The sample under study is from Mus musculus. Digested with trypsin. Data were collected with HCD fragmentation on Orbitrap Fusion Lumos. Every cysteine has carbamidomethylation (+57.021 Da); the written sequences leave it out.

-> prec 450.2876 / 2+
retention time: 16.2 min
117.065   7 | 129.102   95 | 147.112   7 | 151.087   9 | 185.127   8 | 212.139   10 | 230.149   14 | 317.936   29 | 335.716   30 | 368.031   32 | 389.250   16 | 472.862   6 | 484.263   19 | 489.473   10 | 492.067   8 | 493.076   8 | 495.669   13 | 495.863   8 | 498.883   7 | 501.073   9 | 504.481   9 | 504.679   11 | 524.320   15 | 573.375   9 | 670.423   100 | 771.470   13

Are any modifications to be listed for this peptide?
Yes, the peptide carries a diglycine remnant of ubiquitin on K6.

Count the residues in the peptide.
Its length is 7 residues.

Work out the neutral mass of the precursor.
M = (m/z − 1.00728) × 2 = 898.561 Da.

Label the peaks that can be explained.
147.112: y1 +K
389.250: y2 +K[GG]
573.375: y4 +AL
670.423: y5 +P
335.716: y5(2+)
771.470: y6 +T
230.149: b2 +KT
129.102: y1-H2O
212.139: b2-H2O
524.320: PALK[GG] internal

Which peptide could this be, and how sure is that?
KTPALK[GG]K
Conf.: almost certain

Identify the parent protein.
Titin (Ttn, A2ASS6), residues 9451 to 9457.

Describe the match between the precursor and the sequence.
Calc. m/z 450.2873, error +0.7 ppm.

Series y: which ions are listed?
y1, y2, y4, y5 and y6.

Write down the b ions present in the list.
b2.